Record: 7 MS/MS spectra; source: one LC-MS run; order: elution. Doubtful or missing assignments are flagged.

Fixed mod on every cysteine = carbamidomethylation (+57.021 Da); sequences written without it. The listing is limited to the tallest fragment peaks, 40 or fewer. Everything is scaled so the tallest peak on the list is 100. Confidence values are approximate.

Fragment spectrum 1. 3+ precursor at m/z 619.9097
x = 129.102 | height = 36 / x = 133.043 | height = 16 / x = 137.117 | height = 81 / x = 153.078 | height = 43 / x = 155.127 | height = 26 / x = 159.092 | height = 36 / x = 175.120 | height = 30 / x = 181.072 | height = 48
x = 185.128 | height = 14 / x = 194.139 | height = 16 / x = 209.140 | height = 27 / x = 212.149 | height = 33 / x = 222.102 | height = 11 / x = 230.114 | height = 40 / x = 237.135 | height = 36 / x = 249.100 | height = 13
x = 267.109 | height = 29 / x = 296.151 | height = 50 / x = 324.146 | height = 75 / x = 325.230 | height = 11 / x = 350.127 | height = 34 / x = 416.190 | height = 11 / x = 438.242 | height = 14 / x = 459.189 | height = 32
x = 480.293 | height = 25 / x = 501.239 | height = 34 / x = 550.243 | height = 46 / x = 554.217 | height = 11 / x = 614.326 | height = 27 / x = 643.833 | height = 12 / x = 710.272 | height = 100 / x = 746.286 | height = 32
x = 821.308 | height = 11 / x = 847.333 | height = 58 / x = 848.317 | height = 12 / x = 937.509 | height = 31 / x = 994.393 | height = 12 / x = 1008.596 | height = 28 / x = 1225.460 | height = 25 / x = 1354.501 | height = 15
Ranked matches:
#1 (+43.01)-HWHEACFHCSQCR	secure, 99%
PTMs: carbamylation on the N-terminus; Measured neutral mass: 1856.707 Da
Marked peaks:
x = 129.102 | height = 36 | ion = unassigned / x = 133.043 | height = 16 | ion = imm(C(cam)) / x = 137.117 | height = 81 | ion = unassigned / x = 153.078 | height = 43 | ion = a(1) / x = 155.127 | height = 26 | ion = unassigned / x = 159.092 | height = 36 | ion = imm(W) / x = 175.120 | height = 30 | ion = y(1) / x = 181.072 | height = 48 | ion = b(1)
x = 185.128 | height = 14 | ion = unassigned / x = 194.139 | height = 16 | ion = unassigned / x = 209.140 | height = 27 | ion = unassigned / x = 212.149 | height = 33 | ion = unassigned / x = 222.102 | height = 11 | ion = unassigned / x = 230.114 | height = 40 | ion = unassigned / x = 237.135 | height = 36 | ion = unassigned / x = 249.100 | height = 13 | ion = unassigned
x = 267.109 | height = 29 | ion = y(4)-NH3²⁺ / x = 296.151 | height = 50 | ion = unassigned / x = 324.146 | height = 75 | ion = unassigned / x = 325.230 | height = 11 | ion = unassigned / x = 350.127 | height = 34 | ion = unassigned / x = 416.190 | height = 11 | ion = unassigned / x = 438.242 | height = 14 | ion = unassigned / x = 459.189 | height = 32 | ion = unassigned
x = 480.293 | height = 25 | ion = unassigned / x = 501.239 | height = 34 | ion = unassigned / x = 550.243 | height = 46 | ion = y(4) / x = 554.217 | height = 11 | ion = unassigned / x = 614.326 | height = 27 | ion = unassigned / x = 643.833 | height = 12 | ion = unassigned / x = 710.272 | height = 100 | ion = y(5) / x = 746.286 | height = 32 | ion = y(11)²⁺
x = 821.308 | height = 11 | ion = unassigned / x = 847.333 | height = 58 | ion = y(6) / x = 848.317 | height = 12 | ion = unassigned / x = 937.509 | height = 31 | ion = unassigned / x = 994.393 | height = 12 | ion = y(7) / x = 1008.596 | height = 28 | ion = unassigned / x = 1225.460 | height = 25 | ion = y(9) / x = 1354.501 | height = 15 | ion = y(10)

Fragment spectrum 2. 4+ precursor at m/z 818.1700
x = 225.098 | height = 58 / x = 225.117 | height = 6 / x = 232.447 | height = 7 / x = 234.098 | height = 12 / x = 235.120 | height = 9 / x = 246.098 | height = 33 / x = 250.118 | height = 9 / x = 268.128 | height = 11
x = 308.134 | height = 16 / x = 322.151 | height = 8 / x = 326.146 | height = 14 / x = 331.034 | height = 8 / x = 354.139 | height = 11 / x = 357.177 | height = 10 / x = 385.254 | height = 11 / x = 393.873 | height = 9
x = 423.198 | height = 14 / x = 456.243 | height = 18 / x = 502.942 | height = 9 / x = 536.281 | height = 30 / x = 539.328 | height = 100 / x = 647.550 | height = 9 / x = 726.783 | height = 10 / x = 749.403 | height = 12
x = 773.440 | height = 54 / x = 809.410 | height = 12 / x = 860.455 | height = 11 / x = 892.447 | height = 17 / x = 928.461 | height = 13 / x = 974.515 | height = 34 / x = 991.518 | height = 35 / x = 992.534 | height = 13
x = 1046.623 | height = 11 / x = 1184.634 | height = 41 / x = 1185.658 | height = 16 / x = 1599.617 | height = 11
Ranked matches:
#1 HSTPLPSTAVPSHTPGSSQQSPLNSPHPGPIR picked at isotope +1	probable, 90%
PTMs: none; Measured neutral mass: 3268.651 Da (M+1 peak)
Marked peaks:
x = 225.098 | height = 58 | ion = b(2) / x = 225.117 | height = 6 | ion = unassigned / x = 232.447 | height = 7 | ion = unassigned / x = 234.098 | height = 12 | ion = unassigned / x = 235.120 | height = 9 | ion = internal-PH / x = 246.098 | height = 33 | ion = unassigned / x = 250.118 | height = 9 | ion = unassigned / x = 268.128 | height = 11 | ion = unassigned
x = 308.134 | height = 16 | ion = b(3)-H2O / x = 322.151 | height = 8 | ion = internal-PSH / x = 326.146 | height = 14 | ion = b(3) / x = 331.034 | height = 8 | ion = unassigned / x = 354.139 | height = 11 | ion = unassigned / x = 357.177 | height = 10 | ion = internal-PSTA / x = 385.254 | height = 11 | ion = y(3) / x = 393.873 | height = 9 | ion = unassigned
x = 423.198 | height = 14 | ion = b(4) / x = 456.243 | height = 18 | ion = internal-PSTAV / x = 502.942 | height = 9 | ion = unassigned / x = 536.281 | height = 30 | ion = b(5) / x = 539.328 | height = 100 | ion = y(5) / x = 647.550 | height = 9 | ion = unassigned / x = 726.783 | height = 10 | ion = unassigned / x = 749.403 | height = 12 | ion = unassigned
x = 773.440 | height = 54 | ion = y(7) / x = 809.410 | height = 12 | ion = unassigned / x = 860.455 | height = 11 | ion = unassigned / x = 892.447 | height = 17 | ion = b(9) / x = 928.461 | height = 13 | ion = y(18)²⁺ / x = 974.515 | height = 34 | ion = y(9) / x = 991.518 | height = 35 | ion = b(10) / x = 992.534 | height = 13 | ion = unassigned
x = 1046.623 | height = 11 | ion = unassigned / x = 1184.634 | height = 41 | ion = y(11) / x = 1185.658 | height = 16 | ion = unassigned / x = 1599.617 | height = 11 | ion = unassigned

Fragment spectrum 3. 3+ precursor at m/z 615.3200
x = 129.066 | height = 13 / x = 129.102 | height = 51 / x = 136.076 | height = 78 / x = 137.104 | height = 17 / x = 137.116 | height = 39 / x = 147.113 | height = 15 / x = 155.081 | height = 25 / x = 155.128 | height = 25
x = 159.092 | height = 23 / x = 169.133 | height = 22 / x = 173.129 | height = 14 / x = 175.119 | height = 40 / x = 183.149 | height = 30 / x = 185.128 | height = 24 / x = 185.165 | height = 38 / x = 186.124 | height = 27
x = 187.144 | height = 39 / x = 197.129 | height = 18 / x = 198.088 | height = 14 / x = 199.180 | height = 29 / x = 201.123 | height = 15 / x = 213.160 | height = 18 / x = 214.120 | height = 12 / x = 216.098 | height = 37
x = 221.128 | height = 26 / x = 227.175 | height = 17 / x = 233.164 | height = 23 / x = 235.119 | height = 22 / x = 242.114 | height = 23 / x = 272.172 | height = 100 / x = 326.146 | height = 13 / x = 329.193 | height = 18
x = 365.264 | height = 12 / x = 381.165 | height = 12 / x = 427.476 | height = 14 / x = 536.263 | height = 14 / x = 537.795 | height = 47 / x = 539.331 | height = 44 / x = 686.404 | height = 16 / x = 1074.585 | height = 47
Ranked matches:
#1 GASQASGPLPGPHFPLPGR picked at isotope +1	uncertain, 55%
#2 GASQ(+0.98)ASGPLPGPHFPLPGR	outside chance, 35%
Either deamidation, or the instrument picked a heavier isotope.
Measured neutral mass: 1842.938 Da (M+1 peak)
Marked peaks under the best match:
x = 129.066 | height = 13 | ion = b(2) / x = 129.102 | height = 51 | ion = unassigned / x = 136.076 | height = 78 | ion = unassigned / x = 137.104 | height = 17 | ion = unassigned / x = 137.116 | height = 39 | ion = unassigned / x = 147.113 | height = 15 | ion = unassigned / x = 155.081 | height = 25 | ion = unassigned / x = 155.128 | height = 25 | ion = unassigned
x = 159.092 | height = 23 | ion = unassigned / x = 169.133 | height = 22 | ion = unassigned / x = 173.129 | height = 14 | ion = unassigned / x = 175.119 | height = 40 | ion = y(1) / x = 183.149 | height = 30 | ion = unassigned / x = 185.128 | height = 24 | ion = unassigned / x = 185.165 | height = 38 | ion = unassigned / x = 186.124 | height = 27 | ion = unassigned
x = 187.144 | height = 39 | ion = unassigned / x = 197.129 | height = 18 | ion = unassigned / x = 198.088 | height = 14 | ion = b(3)-H2O / x = 199.180 | height = 29 | ion = unassigned / x = 201.123 | height = 15 | ion = unassigned / x = 213.160 | height = 18 | ion = unassigned / x = 214.120 | height = 12 | ion = unassigned / x = 216.098 | height = 37 | ion = b(3)
x = 221.128 | height = 26 | ion = unassigned / x = 227.175 | height = 17 | ion = unassigned / x = 233.164 | height = 23 | ion = unassigned / x = 235.119 | height = 22 | ion = unassigned / x = 242.114 | height = 23 | ion = internal-SGP / x = 272.172 | height = 100 | ion = unassigned / x = 326.146 | height = 13 | ion = b(4)-H2O / x = 329.193 | height = 18 | ion = y(3)
x = 365.264 | height = 12 | ion = unassigned / x = 381.165 | height = 12 | ion = unassigned / x = 427.476 | height = 14 | ion = unassigned / x = 536.263 | height = 14 | ion = internal-PGPHF / x = 537.795 | height = 47 | ion = y(10)²⁺ / x = 539.331 | height = 44 | ion = y(5) / x = 686.404 | height = 16 | ion = y(6) / x = 1074.585 | height = 47 | ion = y(10)

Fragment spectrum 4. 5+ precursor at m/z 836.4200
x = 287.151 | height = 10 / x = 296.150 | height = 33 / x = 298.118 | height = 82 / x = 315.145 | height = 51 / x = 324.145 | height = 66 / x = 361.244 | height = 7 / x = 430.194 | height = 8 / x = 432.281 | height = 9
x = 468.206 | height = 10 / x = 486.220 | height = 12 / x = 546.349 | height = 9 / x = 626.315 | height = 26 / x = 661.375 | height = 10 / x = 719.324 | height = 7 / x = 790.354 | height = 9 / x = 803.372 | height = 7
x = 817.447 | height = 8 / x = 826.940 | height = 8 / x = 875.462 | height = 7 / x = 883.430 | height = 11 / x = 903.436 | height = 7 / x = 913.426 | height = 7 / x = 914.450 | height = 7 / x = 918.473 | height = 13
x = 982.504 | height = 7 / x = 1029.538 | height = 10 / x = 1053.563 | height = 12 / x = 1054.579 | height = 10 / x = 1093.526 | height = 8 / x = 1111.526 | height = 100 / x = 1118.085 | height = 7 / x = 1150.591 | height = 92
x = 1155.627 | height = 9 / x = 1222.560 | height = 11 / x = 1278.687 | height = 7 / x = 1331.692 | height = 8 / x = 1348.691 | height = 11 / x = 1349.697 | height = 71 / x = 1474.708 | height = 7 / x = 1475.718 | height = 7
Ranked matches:
#1 WQPTASEPVKDADPHFHHFLLSQTEKPAVCYQAITK picked at isotope +1	uncertain, 60%
Measured neutral mass: 4177.064 Da (M+1 peak)
Marked peaks:
x = 287.151 | height = 10 | ion = a(2) / x = 296.150 | height = 33 | ion = unassigned / x = 298.118 | height = 82 | ion = b(2)-NH3 / x = 315.145 | height = 51 | ion = b(2) / x = 324.145 | height = 66 | ion = unassigned / x = 361.244 | height = 7 | ion = y(3) / x = 430.194 | height = 8 | ion = internal-KDAD / x = 432.281 | height = 9 | ion = y(4)
x = 468.206 | height = 10 | ion = unassigned / x = 486.220 | height = 12 | ion = internal-PTASE / x = 546.349 | height = 9 | ion = unassigned / x = 626.315 | height = 26 | ion = internal-PVKDAD / x = 661.375 | height = 10 | ion = unassigned / x = 719.324 | height = 7 | ion = unassigned / x = 790.354 | height = 9 | ion = unassigned / x = 803.372 | height = 7 | ion = internal-PHFHHF
x = 817.447 | height = 8 | ion = unassigned / x = 826.940 | height = 8 | ion = unassigned / x = 875.462 | height = 7 | ion = unassigned / x = 883.430 | height = 11 | ion = y(7) / x = 903.436 | height = 7 | ion = unassigned / x = 913.426 | height = 7 | ion = unassigned / x = 914.450 | height = 7 | ion = unassigned / x = 918.473 | height = 13 | ion = unassigned
x = 982.504 | height = 7 | ion = y(8) / x = 1029.538 | height = 10 | ion = unassigned / x = 1053.563 | height = 12 | ion = unassigned / x = 1054.579 | height = 10 | ion = unassigned / x = 1093.526 | height = 8 | ion = unassigned / x = 1111.526 | height = 100 | ion = unassigned / x = 1118.085 | height = 7 | ion = unassigned / x = 1150.591 | height = 92 | ion = y(10)
x = 1155.627 | height = 9 | ion = unassigned / x = 1222.560 | height = 11 | ion = unassigned / x = 1278.687 | height = 7 | ion = y(11) / x = 1331.692 | height = 8 | ion = unassigned / x = 1348.691 | height = 11 | ion = unassigned / x = 1349.697 | height = 71 | ion = unassigned / x = 1474.708 | height = 7 | ion = unassigned / x = 1475.718 | height = 7 | ion = unassigned

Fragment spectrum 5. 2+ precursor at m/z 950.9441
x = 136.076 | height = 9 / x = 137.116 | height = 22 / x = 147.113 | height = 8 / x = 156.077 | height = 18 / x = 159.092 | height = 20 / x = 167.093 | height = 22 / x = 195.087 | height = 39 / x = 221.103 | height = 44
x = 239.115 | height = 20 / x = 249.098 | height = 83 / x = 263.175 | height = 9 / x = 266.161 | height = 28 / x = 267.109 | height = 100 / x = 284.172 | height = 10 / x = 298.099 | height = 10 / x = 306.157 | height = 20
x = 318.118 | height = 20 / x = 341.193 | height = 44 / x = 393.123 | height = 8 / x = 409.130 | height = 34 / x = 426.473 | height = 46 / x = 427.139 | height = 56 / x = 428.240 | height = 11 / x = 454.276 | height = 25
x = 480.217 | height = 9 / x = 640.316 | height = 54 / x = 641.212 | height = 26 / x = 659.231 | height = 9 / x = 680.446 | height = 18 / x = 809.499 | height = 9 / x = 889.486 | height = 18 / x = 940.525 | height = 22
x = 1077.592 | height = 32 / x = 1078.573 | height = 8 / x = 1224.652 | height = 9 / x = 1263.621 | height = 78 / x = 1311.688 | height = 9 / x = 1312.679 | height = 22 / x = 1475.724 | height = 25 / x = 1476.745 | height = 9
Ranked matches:
#1 EHCYSFHMELLLGHK	secure, 99%
PTMs: only the fixed ones; Measured neutral mass: 1899.874 Da
Marked peaks:
x = 136.076 | height = 9 | ion = imm(Y) / x = 137.116 | height = 22 | ion = unassigned / x = 147.113 | height = 8 | ion = y(1) / x = 156.077 | height = 18 | ion = unassigned / x = 159.092 | height = 20 | ion = unassigned / x = 167.093 | height = 22 | ion = internal-GH-CO / x = 195.087 | height = 39 | ion = internal-GH / x = 221.103 | height = 44 | ion = unassigned
x = 239.115 | height = 20 | ion = a(2) / x = 249.098 | height = 83 | ion = b(2)-H2O / x = 263.175 | height = 9 | ion = unassigned / x = 266.161 | height = 28 | ion = y(2)-H2O / x = 267.109 | height = 100 | ion = b(2) / x = 284.172 | height = 10 | ion = y(2) / x = 298.099 | height = 10 | ion = internal-HC / x = 306.157 | height = 20 | ion = unassigned
x = 318.118 | height = 20 | ion = unassigned / x = 341.193 | height = 44 | ion = y(3) / x = 393.123 | height = 8 | ion = unassigned / x = 409.130 | height = 34 | ion = b(3)-H2O / x = 426.473 | height = 46 | ion = unassigned / x = 427.139 | height = 56 | ion = b(3) / x = 428.240 | height = 11 | ion = unassigned / x = 454.276 | height = 25 | ion = y(4)
x = 480.217 | height = 9 | ion = unassigned / x = 640.316 | height = 54 | ion = unassigned / x = 641.212 | height = 26 | ion = unassigned / x = 659.231 | height = 9 | ion = b(5)-H2O / x = 680.446 | height = 18 | ion = y(6) / x = 809.499 | height = 9 | ion = unassigned / x = 889.486 | height = 18 | ion = unassigned / x = 940.525 | height = 22 | ion = y(8)
x = 1077.592 | height = 32 | ion = y(9) / x = 1078.573 | height = 8 | ion = unassigned / x = 1224.652 | height = 9 | ion = y(10) / x = 1263.621 | height = 78 | ion = unassigned / x = 1311.688 | height = 9 | ion = y(11) / x = 1312.679 | height = 22 | ion = unassigned / x = 1475.724 | height = 25 | ion = unassigned / x = 1476.745 | height = 9 | ion = unassigned

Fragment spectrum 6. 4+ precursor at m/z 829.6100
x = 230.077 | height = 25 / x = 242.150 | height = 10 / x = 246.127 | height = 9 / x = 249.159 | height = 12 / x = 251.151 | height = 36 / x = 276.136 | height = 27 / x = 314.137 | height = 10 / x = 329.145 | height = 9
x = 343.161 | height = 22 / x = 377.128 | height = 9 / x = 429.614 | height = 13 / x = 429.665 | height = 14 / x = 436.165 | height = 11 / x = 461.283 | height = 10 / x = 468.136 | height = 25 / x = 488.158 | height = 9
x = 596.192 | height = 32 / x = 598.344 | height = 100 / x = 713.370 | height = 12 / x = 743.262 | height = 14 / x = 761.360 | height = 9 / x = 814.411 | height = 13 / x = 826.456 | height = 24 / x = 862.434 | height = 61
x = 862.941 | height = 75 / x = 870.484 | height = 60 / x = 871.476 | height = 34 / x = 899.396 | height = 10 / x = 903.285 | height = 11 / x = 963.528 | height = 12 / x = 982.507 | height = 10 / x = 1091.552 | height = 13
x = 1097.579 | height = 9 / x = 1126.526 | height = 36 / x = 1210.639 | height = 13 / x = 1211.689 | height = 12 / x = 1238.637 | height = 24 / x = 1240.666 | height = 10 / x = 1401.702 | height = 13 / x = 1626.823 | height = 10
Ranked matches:
#1 FQCCFCSCIN(+0.98)DVPPQYFQHLDHTGKR	uncertain, 55%
#2 FQCCFCSCINDVPPQ(+0.98)YFQHLDHTGKR	outside chance, 30%
#3 FQCCFCSCINDVPPQYFQHLDHTGKR picked at isotope +1	outside chance, 10%
Measured neutral mass: 3314.411 Da
Marked peaks under the best match:
x = 230.077 | height = 25 | ion = unassigned / x = 242.150 | height = 10 | ion = unassigned / x = 246.127 | height = 9 | ion = unassigned / x = 249.159 | height = 12 | ion = unassigned / x = 251.151 | height = 36 | ion = internal-HL / x = 276.136 | height = 27 | ion = b(2) / x = 314.137 | height = 10 | ion = unassigned / x = 329.145 | height = 9 | ion = unassigned
x = 343.161 | height = 22 | ion = unassigned / x = 377.128 | height = 9 | ion = unassigned / x = 429.614 | height = 13 | ion = unassigned / x = 429.665 | height = 14 | ion = unassigned / x = 436.165 | height = 11 | ion = b(3) / x = 461.283 | height = 10 | ion = y(4) / x = 468.136 | height = 25 | ion = internal-CCF / x = 488.158 | height = 9 | ion = unassigned
x = 596.192 | height = 32 | ion = b(4) / x = 598.344 | height = 100 | ion = y(5) / x = 713.370 | height = 12 | ion = y(6) / x = 743.262 | height = 14 | ion = b(5) / x = 761.360 | height = 9 | ion = internal-PPQYFQ / x = 814.411 | height = 13 | ion = unassigned / x = 826.456 | height = 24 | ion = y(7) / x = 862.434 | height = 61 | ion = y(14)²⁺
x = 862.941 | height = 75 | ion = y(14)²⁺ M+1 / x = 870.484 | height = 60 | ion = unassigned / x = 871.476 | height = 34 | ion = unassigned / x = 899.396 | height = 10 | ion = unassigned / x = 903.285 | height = 11 | ion = b(6) / x = 963.528 | height = 12 | ion = y(8) / x = 982.507 | height = 10 | ion = unassigned / x = 1091.552 | height = 13 | ion = y(9)
x = 1097.579 | height = 9 | ion = unassigned / x = 1126.526 | height = 36 | ion = unassigned / x = 1210.639 | height = 13 | ion = unassigned / x = 1211.689 | height = 12 | ion = unassigned / x = 1238.637 | height = 24 | ion = y(10) / x = 1240.666 | height = 10 | ion = unassigned / x = 1401.702 | height = 13 | ion = y(11) / x = 1626.823 | height = 10 | ion = y(13)

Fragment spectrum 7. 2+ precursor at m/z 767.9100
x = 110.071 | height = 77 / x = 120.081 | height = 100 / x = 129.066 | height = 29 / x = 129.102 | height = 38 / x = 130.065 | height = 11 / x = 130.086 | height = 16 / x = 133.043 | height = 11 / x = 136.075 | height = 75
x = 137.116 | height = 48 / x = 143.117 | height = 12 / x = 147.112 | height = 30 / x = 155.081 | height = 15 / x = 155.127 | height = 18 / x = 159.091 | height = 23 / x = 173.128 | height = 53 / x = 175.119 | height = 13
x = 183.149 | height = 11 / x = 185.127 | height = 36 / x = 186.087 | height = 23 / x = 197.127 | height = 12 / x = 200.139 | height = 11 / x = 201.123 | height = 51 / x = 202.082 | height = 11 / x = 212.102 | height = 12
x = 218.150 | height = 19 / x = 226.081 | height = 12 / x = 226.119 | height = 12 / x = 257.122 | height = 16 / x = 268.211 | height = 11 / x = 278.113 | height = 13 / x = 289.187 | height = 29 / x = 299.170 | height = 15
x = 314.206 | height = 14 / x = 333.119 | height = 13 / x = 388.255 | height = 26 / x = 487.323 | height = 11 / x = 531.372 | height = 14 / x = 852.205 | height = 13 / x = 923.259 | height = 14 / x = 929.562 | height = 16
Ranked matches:
#1 AGQN(+0.98)SFSLELVVAAK	probable, 95%
PTMs: deamidation on N4; Measured neutral mass: 1533.805 Da
Marked peaks:
x = 110.071 | height = 77 | ion = unassigned / x = 120.081 | height = 100 | ion = imm(F) / x = 129.066 | height = 29 | ion = b(2) / x = 129.102 | height = 38 | ion = y(1)-H2O / x = 130.065 | height = 11 | ion = unassigned / x = 130.086 | height = 16 | ion = y(1)-NH3 / x = 133.043 | height = 11 | ion = unassigned / x = 136.075 | height = 75 | ion = unassigned
x = 137.116 | height = 48 | ion = unassigned / x = 143.117 | height = 12 | ion = unassigned / x = 147.112 | height = 30 | ion = y(1) / x = 155.081 | height = 15 | ion = unassigned / x = 155.127 | height = 18 | ion = unassigned / x = 159.091 | height = 23 | ion = unassigned / x = 173.128 | height = 53 | ion = unassigned / x = 175.119 | height = 13 | ion = unassigned
x = 183.149 | height = 11 | ion = unassigned / x = 185.127 | height = 36 | ion = unassigned / x = 186.087 | height = 23 | ion = unassigned / x = 197.127 | height = 12 | ion = unassigned / x = 200.139 | height = 11 | ion = y(2)-H2O / x = 201.123 | height = 51 | ion = y(2)-NH3 / x = 202.082 | height = 11 | ion = unassigned / x = 212.102 | height = 12 | ion = unassigned
x = 218.150 | height = 19 | ion = y(2) / x = 226.081 | height = 12 | ion = unassigned / x = 226.119 | height = 12 | ion = unassigned / x = 257.122 | height = 16 | ion = b(3) / x = 268.211 | height = 11 | ion = unassigned / x = 278.113 | height = 13 | ion = unassigned / x = 289.187 | height = 29 | ion = y(3) / x = 299.170 | height = 15 | ion = unassigned
x = 314.206 | height = 14 | ion = unassigned / x = 333.119 | height = 13 | ion = unassigned / x = 388.255 | height = 26 | ion = y(4) / x = 487.323 | height = 11 | ion = y(5) / x = 531.372 | height = 14 | ion = unassigned / x = 852.205 | height = 13 | ion = unassigned / x = 923.259 | height = 14 | ion = unassigned / x = 929.562 | height = 16 | ion = y(9)

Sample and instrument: Source species: Homo sapiens. The sample was digested using trypsin. Fragmentation | HCD.